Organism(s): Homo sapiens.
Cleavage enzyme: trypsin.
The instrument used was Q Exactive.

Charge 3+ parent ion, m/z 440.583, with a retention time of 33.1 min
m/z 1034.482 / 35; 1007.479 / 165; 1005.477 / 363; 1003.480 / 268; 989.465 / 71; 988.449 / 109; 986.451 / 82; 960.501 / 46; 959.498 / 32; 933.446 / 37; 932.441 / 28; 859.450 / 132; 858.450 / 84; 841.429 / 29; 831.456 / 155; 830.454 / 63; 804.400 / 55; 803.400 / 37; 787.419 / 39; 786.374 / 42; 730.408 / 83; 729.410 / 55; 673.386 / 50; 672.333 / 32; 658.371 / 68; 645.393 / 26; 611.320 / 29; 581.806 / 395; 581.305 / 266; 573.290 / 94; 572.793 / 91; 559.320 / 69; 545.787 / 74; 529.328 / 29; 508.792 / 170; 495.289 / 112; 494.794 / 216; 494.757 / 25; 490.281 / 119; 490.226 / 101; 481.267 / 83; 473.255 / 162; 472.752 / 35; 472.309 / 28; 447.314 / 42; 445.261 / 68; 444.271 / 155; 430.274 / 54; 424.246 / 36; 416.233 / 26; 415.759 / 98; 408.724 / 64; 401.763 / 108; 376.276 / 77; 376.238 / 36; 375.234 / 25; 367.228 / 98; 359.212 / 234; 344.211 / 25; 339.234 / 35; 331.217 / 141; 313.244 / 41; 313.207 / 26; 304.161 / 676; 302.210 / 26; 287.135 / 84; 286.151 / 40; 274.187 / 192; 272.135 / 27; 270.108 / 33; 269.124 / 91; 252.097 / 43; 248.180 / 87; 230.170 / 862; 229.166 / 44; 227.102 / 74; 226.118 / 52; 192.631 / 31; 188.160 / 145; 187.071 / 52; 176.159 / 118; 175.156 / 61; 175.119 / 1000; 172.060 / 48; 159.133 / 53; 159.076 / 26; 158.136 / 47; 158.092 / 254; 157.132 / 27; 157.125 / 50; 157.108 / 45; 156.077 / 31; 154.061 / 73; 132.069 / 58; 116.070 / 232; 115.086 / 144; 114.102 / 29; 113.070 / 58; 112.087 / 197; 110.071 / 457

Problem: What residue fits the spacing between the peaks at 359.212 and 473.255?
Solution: With a residue mass of 114.043, asparagine (N) matches the gap of 114.043.

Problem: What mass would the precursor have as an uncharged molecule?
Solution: In daltons, 1318.727, from (m/z − 1.00728) × 3.

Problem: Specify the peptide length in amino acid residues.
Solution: Peptide length = 7 residues.

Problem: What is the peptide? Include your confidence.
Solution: [TMT6plex]-ENK[TMT6plex]GEER
P(correct): 0.98
Next best: nothing close

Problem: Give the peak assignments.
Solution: 112.087 imm(R-NH3); 157.108 y1-H2O; 158.092 y1-NH3; 175.119 y1; 230.170 intact tag; 286.151 y2-H2O; 287.135 y2-NH3; 304.161 y2; 331.217 a1; 359.212 b1; 415.759 b3++; 424.246 y5++; 444.271 b4++; 445.261 a2; 472.752 y6-NH3++; 473.255 b2; 481.267 y6++; 490.226 y4; 508.792 b5++; 529.328 NK[TMT6plex]G internal; 658.371 NK[TMT6plex]GE internal; 830.454 y5-NH3